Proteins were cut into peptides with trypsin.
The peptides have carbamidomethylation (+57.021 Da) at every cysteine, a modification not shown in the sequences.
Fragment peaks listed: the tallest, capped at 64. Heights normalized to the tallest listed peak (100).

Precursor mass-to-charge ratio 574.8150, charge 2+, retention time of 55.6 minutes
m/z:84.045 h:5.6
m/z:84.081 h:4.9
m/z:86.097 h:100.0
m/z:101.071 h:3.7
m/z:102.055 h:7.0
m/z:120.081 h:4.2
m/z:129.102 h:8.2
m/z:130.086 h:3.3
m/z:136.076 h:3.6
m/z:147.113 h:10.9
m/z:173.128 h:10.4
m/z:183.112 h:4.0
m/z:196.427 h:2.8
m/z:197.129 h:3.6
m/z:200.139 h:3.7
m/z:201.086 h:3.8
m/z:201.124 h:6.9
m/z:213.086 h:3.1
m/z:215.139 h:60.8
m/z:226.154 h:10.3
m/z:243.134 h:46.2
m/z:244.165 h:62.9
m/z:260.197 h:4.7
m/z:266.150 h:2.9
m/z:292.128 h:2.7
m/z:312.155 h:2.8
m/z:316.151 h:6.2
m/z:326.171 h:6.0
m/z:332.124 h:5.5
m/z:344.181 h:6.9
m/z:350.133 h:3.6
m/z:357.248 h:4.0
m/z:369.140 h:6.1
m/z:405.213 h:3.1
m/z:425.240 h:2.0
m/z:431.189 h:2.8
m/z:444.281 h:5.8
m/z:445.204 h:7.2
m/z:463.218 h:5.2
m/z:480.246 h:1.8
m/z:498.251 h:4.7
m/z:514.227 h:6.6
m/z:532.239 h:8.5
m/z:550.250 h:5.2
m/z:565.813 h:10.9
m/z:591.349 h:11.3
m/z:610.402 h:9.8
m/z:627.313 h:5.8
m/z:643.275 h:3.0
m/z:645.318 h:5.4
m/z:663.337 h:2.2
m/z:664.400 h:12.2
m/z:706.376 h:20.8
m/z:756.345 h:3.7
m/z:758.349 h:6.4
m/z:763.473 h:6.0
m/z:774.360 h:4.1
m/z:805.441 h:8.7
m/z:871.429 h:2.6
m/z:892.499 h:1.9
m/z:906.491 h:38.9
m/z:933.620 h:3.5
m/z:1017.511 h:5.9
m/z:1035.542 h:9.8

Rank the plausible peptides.
IETVDFSIPK (0.99)

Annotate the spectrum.
86.097 [Imm-L/I], 244.165 [y2], 215.139 [a2], 243.134 [b2], 906.491 [y8], 706.376 [y6], 591.349 [y5], 147.113 [y1], 565.813 [p-H2O^2], 173.128 [int TV-CO], 226.154 [y2-H2O], 1035.542 [y9], 805.441 [y7], 129.102 [y1-H2O], 102.055 [Imm-E], 201.124 [int TV], 344.181 [b3], 316.151 [int TVD], 326.171 [b3-H2O], 444.281 [y4], 84.045 [Imm-E-H2O], 332.124 [int DFS-H2O], 463.218 [int TVDF], 84.081 [Imm-K-NH3], 120.081 [Imm-F], 774.360 [b7-H2O], 357.248 [y3], 183.112 [int TV-H2O], 350.133 [int DFS], 130.086 [y1-NH3], 425.240 [b4-H2O]

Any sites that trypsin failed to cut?
No site was missed.

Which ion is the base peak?
For m/z 86.097, the assignment is Imm-L/I: the immonium ion of leucine or isoleucine.